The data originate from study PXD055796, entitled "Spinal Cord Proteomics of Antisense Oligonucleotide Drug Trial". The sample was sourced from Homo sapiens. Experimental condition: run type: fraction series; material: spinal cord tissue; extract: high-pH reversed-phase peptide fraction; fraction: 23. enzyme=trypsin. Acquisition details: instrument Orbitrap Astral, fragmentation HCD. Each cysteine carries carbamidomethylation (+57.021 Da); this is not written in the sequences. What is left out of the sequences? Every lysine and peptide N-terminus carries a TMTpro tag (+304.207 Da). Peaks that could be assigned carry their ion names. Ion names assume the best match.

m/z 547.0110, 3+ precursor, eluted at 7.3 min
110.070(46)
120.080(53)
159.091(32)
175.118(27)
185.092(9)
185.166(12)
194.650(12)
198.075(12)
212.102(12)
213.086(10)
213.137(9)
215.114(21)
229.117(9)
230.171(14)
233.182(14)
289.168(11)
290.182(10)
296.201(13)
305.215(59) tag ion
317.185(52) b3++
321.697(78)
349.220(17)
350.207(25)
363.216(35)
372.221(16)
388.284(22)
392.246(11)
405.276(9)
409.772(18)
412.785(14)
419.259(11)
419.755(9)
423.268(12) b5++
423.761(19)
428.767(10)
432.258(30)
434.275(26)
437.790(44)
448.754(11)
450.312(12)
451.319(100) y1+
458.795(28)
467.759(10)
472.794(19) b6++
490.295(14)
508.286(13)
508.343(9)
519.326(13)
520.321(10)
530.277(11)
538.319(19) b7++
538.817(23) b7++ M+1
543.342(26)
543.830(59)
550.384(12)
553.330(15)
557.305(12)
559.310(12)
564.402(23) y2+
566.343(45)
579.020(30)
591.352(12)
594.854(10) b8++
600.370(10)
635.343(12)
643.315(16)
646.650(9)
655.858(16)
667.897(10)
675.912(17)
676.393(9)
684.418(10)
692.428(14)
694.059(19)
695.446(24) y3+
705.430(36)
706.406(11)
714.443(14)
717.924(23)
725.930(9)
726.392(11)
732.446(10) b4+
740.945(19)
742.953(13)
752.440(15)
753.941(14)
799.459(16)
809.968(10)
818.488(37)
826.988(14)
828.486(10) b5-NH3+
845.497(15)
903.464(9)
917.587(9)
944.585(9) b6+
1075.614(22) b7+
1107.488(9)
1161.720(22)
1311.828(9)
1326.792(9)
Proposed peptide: RGDVLVMLK, 98%
Molecular formula: C61[13C]14H133N15[15N]4O18S | Share of listed intensity explained: 20% | Bonds covered: 6 of 8 | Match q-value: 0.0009 | Measured neutral mass: 1638.011 Da | Order taken from the database: R1-D3